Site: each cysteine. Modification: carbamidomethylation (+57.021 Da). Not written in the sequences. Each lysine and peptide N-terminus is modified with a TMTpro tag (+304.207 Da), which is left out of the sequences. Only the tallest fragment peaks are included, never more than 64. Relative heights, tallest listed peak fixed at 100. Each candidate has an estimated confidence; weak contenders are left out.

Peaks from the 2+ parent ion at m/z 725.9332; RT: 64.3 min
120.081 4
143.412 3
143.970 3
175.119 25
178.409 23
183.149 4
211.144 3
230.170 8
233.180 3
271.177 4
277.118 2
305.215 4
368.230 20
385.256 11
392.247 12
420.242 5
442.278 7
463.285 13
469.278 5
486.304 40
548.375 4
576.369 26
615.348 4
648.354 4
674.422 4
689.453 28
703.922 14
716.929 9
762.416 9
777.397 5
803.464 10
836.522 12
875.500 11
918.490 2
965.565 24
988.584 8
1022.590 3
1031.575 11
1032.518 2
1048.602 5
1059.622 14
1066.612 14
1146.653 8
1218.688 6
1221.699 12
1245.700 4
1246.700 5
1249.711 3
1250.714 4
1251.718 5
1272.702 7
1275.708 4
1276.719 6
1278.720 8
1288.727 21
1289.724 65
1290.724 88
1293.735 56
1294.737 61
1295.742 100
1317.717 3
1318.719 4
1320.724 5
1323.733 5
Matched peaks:
m/z 175.119: y(1) +R
m/z 385.256: y(3) +PL
m/z 486.304: y(4) +T
m/z 615.348: y(5) +E
m/z 762.416: y(6) +F
m/z 875.500: y(7) +I
m/z 988.584: y(8) +I
m/z 1059.622: y(9) +A
m/z 392.247: b(1) +S
m/z 463.285: b(2) +A
m/z 576.369: b(3) +I
m/z 689.453: b(4) +I
m/z 836.522: b(5) +F
m/z 965.565: b(6) +E
m/z 1066.612: b(7) +T
m/z 271.177: y(2)-NH3
m/z 368.230: y(3)-NH3
m/z 469.278: y(4)-NH3
m/z 1048.602: b(7)-H2O
m/z 548.375: a(3)
m/z 716.929: parent-H2O(2+)
m/z 120.081: imm. F
m/z 305.215: whole tag
Top hit: SAIIFETPLR (confidence 99%)
Mods: only the fixed ones
Theoretical neutral mass: 1449.8516 Da
Precursor mass error: +0.2 ppm
Share of listed intensity explained: 34%
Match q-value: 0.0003
Taxon: Homo sapiens
Termini: one end was not made by the enzyme
Order not fixed by the main ion series: P8-L9

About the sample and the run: Sample source (organism): Homo sapiens. Recorded for this sample: strain: HCT116; material: cell lysate; extract: soluble fraction after 48-58 °C heat gradient; multiplexed treatments: water control, O-acetyl-ADP-ribose, ADP-ribose, nicotinamide, NAD, AMP (1 mM each). Digest: trypsin. MS instrument: Orbitrap Fusion Lumos | fragmentation: HCD.